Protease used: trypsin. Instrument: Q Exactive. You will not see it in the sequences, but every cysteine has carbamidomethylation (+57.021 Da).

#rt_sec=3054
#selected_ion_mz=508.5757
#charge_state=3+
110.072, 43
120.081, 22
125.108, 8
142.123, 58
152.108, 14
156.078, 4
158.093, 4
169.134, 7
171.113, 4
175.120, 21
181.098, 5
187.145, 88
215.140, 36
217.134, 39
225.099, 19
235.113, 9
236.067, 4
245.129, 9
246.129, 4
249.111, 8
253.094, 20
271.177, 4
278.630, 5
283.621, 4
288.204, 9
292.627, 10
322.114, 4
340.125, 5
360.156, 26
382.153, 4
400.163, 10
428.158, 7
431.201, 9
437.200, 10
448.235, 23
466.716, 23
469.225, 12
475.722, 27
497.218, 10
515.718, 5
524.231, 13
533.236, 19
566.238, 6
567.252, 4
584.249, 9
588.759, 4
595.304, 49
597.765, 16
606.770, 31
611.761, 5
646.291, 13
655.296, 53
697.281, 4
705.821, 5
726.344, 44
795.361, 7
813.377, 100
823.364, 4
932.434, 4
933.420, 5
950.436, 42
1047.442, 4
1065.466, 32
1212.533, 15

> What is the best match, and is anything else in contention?
ITPFDHSMFCLR (prob. 0.99)

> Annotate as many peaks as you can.
813.377 y(6) | 187.145 a(2) | 655.296 y(10)++ | 595.304 y(4) | 726.344 y(5) | 110.072 imm H | 950.436 y(7) | 217.134 PF-CO internal | 215.140 b(2) | 1065.466 y(8) | 606.770 y(9)++ | 475.722 y(7)++ | 360.156 PFD internal | 448.235 y(3) | 466.716 y(7)-H2O++ | 120.081 imm F | 175.120 y(1) | 253.094 DH internal | 225.099 HS internal | 533.236 y(8)++ | 597.765 y(9)-H2O++ | 1212.533 y(9) | 524.231 y(8)-H2O++ | 646.291 y(10)-H2O++ | 400.163 FDH internal | 497.218 PFDH internal | 437.200 y(10)+++ | 245.129 PF internal | 288.204 y(2) | 584.249 PFDHS internal | 795.361 y(6)-H2O | 705.821 y(11)++ | 340.125 DHS internal | 158.093 y(1)-NH3 | 932.434 y(7)-H2O | 271.177 y(2)-NH3 | 322.114 DHS-H2O internal